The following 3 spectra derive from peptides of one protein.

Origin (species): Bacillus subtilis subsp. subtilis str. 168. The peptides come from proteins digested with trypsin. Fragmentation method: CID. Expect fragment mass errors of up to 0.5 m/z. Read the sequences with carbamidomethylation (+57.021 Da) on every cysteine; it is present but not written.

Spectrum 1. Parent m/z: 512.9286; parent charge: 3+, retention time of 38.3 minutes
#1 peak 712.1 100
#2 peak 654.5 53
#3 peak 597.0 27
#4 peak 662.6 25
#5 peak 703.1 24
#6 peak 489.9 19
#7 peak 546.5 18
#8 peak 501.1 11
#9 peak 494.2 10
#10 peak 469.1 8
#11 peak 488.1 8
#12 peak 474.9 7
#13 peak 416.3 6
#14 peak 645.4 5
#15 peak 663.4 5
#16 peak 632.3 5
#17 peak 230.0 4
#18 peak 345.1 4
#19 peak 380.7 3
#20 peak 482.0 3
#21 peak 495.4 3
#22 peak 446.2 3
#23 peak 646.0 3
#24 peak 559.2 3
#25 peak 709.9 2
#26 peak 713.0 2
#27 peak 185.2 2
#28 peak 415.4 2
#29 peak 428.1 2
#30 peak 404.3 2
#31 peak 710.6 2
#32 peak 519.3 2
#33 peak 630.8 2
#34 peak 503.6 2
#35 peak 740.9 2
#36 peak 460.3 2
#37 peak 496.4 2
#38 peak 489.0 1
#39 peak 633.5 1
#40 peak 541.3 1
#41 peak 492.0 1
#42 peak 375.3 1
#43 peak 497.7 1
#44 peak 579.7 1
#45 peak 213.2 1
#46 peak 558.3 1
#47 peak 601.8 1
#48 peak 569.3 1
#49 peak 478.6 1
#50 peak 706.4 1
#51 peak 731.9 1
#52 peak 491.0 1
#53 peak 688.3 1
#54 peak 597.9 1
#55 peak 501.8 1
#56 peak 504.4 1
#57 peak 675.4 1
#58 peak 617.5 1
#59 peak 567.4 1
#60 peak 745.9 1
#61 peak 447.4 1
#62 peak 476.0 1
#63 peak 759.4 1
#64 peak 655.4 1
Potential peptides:
- GGDDTLFAKIDGTVK (very high, 99%)
Fragment ions: 230.0: b3, 345.1: b4, 416.3: y8^2, 446.2: b5, 447.4: b5 13C, 469.1: y13-H2O^3, 489.9: y9^2, 494.2: y14^3, 546.5: y10^2, 559.2: b6, 597.0: y11^2, 632.3: y6, 633.5: y6 13C, 645.4: y12-H2O^2, 654.5: y12^2, 703.1: y13-H2O^2, 712.1: y13^2

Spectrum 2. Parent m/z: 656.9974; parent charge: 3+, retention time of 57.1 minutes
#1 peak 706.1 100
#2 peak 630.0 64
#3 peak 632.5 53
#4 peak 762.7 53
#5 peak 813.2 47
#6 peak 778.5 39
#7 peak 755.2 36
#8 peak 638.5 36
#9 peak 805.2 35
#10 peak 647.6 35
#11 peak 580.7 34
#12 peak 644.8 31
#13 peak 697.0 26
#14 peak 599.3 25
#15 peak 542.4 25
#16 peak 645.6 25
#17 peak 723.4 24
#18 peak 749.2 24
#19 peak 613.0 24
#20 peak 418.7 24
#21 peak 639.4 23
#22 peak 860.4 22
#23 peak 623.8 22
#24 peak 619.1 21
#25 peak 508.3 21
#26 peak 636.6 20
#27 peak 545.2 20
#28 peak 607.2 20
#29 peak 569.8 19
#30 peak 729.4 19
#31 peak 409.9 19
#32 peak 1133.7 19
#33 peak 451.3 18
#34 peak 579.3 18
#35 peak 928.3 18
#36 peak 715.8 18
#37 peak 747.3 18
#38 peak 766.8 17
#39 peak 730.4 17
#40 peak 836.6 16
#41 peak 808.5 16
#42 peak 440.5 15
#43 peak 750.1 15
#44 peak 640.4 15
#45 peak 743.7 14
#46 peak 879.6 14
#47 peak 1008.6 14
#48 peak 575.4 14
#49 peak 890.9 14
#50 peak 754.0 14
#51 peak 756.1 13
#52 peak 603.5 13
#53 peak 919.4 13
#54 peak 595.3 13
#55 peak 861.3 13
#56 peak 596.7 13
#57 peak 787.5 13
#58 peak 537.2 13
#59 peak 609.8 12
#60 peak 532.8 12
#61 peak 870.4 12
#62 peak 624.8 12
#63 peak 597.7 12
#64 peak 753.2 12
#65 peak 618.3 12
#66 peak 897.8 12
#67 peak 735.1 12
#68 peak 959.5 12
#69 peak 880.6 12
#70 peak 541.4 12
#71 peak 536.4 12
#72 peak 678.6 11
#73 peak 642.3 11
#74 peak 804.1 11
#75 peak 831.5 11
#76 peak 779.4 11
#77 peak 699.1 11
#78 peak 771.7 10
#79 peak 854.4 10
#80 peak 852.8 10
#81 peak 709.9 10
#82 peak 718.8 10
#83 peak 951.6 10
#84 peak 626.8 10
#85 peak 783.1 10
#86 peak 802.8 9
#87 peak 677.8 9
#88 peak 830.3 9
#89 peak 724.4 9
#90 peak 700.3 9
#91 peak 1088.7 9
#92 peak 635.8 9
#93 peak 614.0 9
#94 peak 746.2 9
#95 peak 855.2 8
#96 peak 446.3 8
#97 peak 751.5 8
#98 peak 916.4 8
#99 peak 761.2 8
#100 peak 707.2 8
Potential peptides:
- GGDDTLFAKIDGTVKFER (very high, 99%)
Fragment ions: 446.3: b5, 451.3: y3, 532.8: y9^2, 579.3: y4, 580.7: y15^3, 632.5: y11^2, 706.1: y12^2, 762.7: y13^2, 813.2: y14^2, 836.6: y7, 951.6: y8

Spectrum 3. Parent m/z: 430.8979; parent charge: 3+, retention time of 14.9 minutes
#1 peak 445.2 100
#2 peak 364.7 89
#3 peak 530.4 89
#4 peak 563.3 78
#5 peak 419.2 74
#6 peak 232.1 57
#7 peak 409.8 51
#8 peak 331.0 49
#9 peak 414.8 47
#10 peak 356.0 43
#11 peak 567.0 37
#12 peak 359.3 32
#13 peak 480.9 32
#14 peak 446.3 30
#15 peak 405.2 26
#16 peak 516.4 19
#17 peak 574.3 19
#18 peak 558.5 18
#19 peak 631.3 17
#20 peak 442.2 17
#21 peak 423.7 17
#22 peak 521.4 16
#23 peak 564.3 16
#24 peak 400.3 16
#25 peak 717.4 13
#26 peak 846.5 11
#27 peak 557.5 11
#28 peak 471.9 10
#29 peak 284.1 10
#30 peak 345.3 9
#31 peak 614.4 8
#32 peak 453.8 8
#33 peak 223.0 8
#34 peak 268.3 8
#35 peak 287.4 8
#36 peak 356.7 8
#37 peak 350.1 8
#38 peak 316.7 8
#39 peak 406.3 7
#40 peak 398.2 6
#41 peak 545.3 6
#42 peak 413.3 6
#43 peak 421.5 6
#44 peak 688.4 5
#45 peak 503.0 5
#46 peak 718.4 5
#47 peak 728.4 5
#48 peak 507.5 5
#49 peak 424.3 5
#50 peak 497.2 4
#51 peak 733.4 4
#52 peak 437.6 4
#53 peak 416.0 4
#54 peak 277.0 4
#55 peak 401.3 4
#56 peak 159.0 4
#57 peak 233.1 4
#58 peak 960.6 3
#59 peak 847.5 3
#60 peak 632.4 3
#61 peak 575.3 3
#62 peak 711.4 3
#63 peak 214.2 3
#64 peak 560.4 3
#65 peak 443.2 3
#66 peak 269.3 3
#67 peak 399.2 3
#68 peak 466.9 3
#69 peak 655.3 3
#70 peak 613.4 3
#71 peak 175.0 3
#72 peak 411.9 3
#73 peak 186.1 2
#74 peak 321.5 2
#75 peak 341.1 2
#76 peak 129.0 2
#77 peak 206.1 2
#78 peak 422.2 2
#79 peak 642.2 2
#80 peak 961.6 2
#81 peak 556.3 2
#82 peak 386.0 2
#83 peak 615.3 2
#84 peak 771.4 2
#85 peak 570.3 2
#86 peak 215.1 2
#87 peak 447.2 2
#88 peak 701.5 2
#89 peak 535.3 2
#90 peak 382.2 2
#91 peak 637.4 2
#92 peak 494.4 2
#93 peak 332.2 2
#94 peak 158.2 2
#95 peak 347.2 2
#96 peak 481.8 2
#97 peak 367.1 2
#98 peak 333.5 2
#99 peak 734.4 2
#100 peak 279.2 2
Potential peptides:
- GTKIYPGENVGR (very high, 99%)
Fragment ions: 159.0: b2, 175.0: y1, 232.1: y2, 331.0: b6^2, 359.3: b7^2, 364.7: y7^2, 400.3: b4, 401.3: b4 13C, 414.8: b8-H2O^2, 423.7: b8^2, 445.2: y4, 471.9: b9-H2O^2, 480.9: b9^2, 521.4: b10-H2O^2, 530.4: b10^2, 545.3: b5-H2O, 556.3: y5-H2O, 563.3: b5, 564.3: b5 13C, 567.0: y10^2, 574.3: y5, 575.3: y5 13C, 613.4: y6-H2O, 631.3: y6, 632.4: y6 13C, 717.4: b7, 718.4: b7 13C, 728.4: y7, 846.5: b8, 847.5: b8 13C, 960.6: b9, 961.6: b9 13C

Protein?
Large ribosomal subunit protein bL27 (rpmA, P05657).

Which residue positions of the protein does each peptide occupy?
GTKIYPGENVGR (50-61), GGDDTLFAKIDGTVK (62-76), GGDDTLFAKIDGTVKFER (62-79).

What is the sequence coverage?
30 of 94 residues covered (32%).